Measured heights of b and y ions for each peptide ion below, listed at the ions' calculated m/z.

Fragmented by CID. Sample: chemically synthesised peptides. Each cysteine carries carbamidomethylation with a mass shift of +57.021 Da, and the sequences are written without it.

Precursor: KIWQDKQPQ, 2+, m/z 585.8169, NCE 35
242.186 5 b2
244.129 100 y2
372.188 11 y3
400.227 2 b6(2+)
428.266 10 b3
464.256 5 b7(2+)
465.227 6 y7(2+)
500.283 20 y4
512.782 16 b8(2+)
521.769 14 y8(2+)
556.324 7 b4
615.310 16 y5
671.351 28 b5
743.368 11 y6
799.446 36 b6
927.505 89 b7
929.448 44 y7
1042.532 16 y8

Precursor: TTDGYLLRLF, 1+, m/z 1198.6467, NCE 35
881.524 100 y7
920.484 11 b8
996.551 3 y8
1033.568 7 b9

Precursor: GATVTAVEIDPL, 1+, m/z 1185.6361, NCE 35
430.230 3 b5
457.266 2 y4
501.267 11 b6
586.308 4 y5
600.335 22 b7
685.377 8 y6
729.378 23 b8
756.414 19 y7
857.461 11 y8
956.530 4 y9
957.489 2 b10
1054.542 100 b11
1057.578 5 y10

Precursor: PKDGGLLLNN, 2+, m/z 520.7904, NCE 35
226.155 14 b2
228.116 21 b5(2+)
247.104 41 y2
341.182 14 b3
360.188 31 y3
398.203 14 b4
455.225 59 b5
472.264 7 y9(2+)
473.272 28 y4
568.309 48 b6
586.356 7 y5
643.377 3 y6
681.393 79 b7
794.477 100 b8
815.426 14 y8
908.520 31 b9
943.521 10 y9

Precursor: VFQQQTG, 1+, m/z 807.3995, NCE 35
247.144 2 b2
305.146 2 y3
375.203 14 b3
433.204 10 y4
503.261 27 b4
561.263 20 y5
631.320 100 b5
708.331 4 y6
732.367 95 b6

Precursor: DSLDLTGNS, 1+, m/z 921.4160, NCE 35
316.150 2 b3
378.162 5 y4
431.177 3 b4
491.246 8 y5
544.261 14 b5
606.273 10 y6
645.309 34 b6
702.330 21 b7
719.357 8 y7
806.389 2 y8
816.373 100 b8

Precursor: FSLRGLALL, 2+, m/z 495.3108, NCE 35
235.108 5 b2
245.186 20 y2
316.223 6 y3
373.221 6 b7(2+)
421.777 3 y8(2+)
429.763 100 b8(2+)
486.329 23 y5
504.293 8 b4
642.430 6 y6
674.398 31 b6
745.436 66 b7
755.514 12 y7
842.546 3 y8
858.520 80 b8

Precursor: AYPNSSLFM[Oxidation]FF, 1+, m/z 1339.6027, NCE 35
607.258 3 y4
720.343 2 y5
733.352 4 b7
807.375 2 y6
880.420 7 b8
894.407 2 y7
1027.455 9 b9
1105.502 100 y9
1174.524 18 b10
1268.566 1 y10